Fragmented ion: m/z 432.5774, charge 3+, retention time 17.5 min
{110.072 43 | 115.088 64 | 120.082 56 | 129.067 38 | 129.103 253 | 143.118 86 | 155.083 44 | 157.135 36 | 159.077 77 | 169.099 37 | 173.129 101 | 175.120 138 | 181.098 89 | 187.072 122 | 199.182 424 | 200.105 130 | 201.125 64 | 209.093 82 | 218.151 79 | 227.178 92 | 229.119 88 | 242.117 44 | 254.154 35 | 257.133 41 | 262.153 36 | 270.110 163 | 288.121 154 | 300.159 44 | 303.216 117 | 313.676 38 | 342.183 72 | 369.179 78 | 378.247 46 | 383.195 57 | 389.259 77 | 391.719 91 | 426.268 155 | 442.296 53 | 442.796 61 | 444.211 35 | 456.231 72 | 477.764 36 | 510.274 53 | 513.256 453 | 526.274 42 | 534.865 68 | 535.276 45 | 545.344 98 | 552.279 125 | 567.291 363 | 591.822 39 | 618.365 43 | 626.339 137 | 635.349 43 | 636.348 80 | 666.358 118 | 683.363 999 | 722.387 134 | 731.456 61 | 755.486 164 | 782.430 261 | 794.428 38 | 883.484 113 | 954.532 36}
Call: ILDATVGLGGHSR [99%]
Molecular formula: C55H94N18O18 | Monoisotopic mass: 1294.6993 Da | Error: +8.5 ppm | Intensity explained: 58% | From protein: Ribosomal RNA small subunit methyltransferase H (rsmH, A0A4P6HZ71) | Residues: 27-39
Explained peaks: 683.363 = y(7), 513.256 = y(5), 199.182 = a(2), 782.430 = y(8), 270.110 = int DAT-H2O, 288.121 = int DAT, 175.120 = y(1), 626.339 = y(6), 200.105 = y(3)(2+), 187.072 = int DA, 883.484 = y(9), 173.129 = int TV-CO, 227.178 = b(2), 391.719 = y(8)(2+), 229.119 = int LD, 159.077 = int DA-CO, 342.183 = y(7)(2+), 456.231 = y(4), 201.125 = int TV, 535.276 = y(11)(2+), 300.159 = int LDA, 110.072 = imm. H, 526.274 = y(11)-H2O(2+), 257.133 = y(5)(2+), 591.822 = y(12)(2+), 313.676 = y(6)(2+), 262.153 = y(2), 477.764 = y(10)(2+), 954.532 = y(10)

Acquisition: Conditions of this sample: material: cells; genotype: wild type; treatment: electron donor: ethanol; dose: 20 mM; medium: sulfate basal medium with cobalt and vitamin B12; time: mid-exponential phase. Cleaved with trypsin. Spectra from Orbitrap Exploris 480, fragmentation method HCD.